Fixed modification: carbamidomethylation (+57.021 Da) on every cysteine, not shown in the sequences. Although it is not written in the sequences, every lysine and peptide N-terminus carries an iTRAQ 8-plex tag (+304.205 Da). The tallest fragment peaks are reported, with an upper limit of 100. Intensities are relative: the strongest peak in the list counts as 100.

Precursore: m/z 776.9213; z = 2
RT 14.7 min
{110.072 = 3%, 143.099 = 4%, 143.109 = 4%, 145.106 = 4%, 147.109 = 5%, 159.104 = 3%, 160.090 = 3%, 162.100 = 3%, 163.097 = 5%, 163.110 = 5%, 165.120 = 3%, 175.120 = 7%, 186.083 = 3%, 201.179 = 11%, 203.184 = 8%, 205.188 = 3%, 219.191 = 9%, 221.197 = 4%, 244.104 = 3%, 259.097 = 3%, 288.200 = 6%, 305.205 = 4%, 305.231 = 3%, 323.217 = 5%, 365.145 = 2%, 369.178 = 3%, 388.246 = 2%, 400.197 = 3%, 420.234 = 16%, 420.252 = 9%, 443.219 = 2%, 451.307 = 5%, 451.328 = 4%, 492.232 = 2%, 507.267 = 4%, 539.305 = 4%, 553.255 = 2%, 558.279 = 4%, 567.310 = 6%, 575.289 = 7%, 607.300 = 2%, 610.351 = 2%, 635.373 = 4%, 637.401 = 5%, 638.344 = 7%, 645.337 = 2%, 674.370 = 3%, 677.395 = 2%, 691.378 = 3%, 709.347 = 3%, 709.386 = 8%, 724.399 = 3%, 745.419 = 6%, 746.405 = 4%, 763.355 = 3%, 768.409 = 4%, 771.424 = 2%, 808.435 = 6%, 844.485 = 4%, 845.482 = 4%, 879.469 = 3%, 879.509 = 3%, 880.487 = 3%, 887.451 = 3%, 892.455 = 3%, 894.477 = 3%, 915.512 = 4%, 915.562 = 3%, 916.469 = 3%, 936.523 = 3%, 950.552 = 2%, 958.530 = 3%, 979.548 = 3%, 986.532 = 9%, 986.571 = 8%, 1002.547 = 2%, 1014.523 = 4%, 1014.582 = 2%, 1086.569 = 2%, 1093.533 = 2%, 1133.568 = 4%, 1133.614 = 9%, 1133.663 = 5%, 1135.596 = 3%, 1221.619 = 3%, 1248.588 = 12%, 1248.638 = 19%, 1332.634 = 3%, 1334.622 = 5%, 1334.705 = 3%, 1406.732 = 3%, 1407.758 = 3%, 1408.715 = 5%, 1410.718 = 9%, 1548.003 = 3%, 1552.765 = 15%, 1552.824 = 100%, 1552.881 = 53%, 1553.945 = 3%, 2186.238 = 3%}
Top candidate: DFAAVAVGTNQR
Conf.: 0.99
Runners-up: none found
Mods: only the fixed ones
Molecular formula: C60[13C]7H109N20[15N]O21
Theoretical neutral mass: 1551.8312 Da
Explained intensity: 17%
Bonds covered: 8 of 11
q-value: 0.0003
Precursor neutral mass: 1551.828 Da
Residues whose order the peaks leave open: G8-Q11
Peak labels: 175.120 y1; 575.289 y5; 674.370 y6; 915.512 y9; 986.532 y10; 1133.614 y11; 420.234 b1; 567.310 b2; 638.344 b3; 709.386 b4; 808.435 b5; 400.197 y3-NH3; 691.378 b4-H2O; 539.305 a2; 610.351 a3; 768.409 parent-NH3 2+

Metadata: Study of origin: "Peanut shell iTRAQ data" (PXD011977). Sample source (organism): Arachis hypogaea. The digest was prepared with trypsin. Data were collected on TripleTOF 5600.